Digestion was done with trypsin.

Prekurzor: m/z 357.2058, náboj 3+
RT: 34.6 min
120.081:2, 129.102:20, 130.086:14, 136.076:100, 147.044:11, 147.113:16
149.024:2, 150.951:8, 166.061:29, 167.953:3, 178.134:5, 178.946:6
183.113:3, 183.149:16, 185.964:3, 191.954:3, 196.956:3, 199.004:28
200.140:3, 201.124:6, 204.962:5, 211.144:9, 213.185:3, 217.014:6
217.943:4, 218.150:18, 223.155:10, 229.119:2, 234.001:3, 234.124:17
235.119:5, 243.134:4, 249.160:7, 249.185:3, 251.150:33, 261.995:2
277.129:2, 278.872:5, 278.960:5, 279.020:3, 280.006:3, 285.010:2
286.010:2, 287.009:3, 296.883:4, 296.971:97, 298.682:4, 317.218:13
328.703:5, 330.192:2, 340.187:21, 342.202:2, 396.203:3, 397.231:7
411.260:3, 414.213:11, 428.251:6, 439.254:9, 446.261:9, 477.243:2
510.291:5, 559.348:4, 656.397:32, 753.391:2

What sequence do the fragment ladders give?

At charge 3+, a precursor m/z of 357.2058 gives a neutral mass of 1068.596 Da.

The y ions, taken from the C-terminus, build up from water plus a proton (19.018):
y1 147.113: +128.095 = K
y2 218.150: +71.037 = A
y3 317.218: +99.068 = V
y4 446.261: +129.043 = E
y5 559.348: +113.087 = L/I
y6 656.397: +97.049 = P
Subtracting the last y ion from MH+: 413.21 = an unread stretch

b series | from N-terminus | start H+ (1.007):
b 414.213: +413.206 = an unread stretch
b 753.391: +339.178 = an unread stretch
From the end of the b ladder to the whole peptide (MH+, less water): 298.20 = an unread stretch

From these steps alone: <gap 413.206>PLEVAK. I and L are not distinguished.

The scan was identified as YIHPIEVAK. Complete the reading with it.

- YIH: calculated 413.206, observed 413.206
The peptide's calculated mass is 1068.597 Da.

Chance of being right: 99%
Identified fragments:
  129.10 y1-H2O
  130.09 y1-NH3
  136.08 immonium Y
  147.11 y1
  200.14 y2-H2O
  201.12 y2-NH3
  218.15 y2
  249.16 a2
  317.22 y3
  328.70 y6²⁺
  340.19 int. PIE
  342.20 int. IEV
  396.20 b3-H2O
  397.23 y7²⁺
  414.21 b3
  428.25 y4-H2O
  439.25 int. PIEV
  446.26 y4
  477.24 int. HPIE
  510.29 int. PIEVA
  559.35 y5
  656.40 y6
  753.39 b6